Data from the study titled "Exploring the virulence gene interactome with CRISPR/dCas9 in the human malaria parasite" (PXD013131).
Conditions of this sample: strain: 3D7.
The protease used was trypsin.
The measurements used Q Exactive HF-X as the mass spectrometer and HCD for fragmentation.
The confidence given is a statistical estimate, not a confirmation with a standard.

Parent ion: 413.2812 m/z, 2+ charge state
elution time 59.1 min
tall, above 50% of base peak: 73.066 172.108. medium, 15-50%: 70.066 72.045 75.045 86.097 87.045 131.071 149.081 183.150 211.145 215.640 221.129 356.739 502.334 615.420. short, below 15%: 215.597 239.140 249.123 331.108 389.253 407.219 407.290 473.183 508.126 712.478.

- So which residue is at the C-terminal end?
  That is arginine (R).

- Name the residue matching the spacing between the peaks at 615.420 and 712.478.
  The spacing comes out at 97.058. That corresponds to proline (P), residue mass 97.053.

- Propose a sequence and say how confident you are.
  LPLLLTR, probability 95%

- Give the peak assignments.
  immonium P (70.066), immonium L/I (86.097), a2 (183.150), b2 (211.145), y6++ (356.739), y3 (389.253), y4 (502.334), y5 (615.420), y6 (712.478)

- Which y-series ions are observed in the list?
  y3, y4, y5 and y6.

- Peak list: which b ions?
  b2.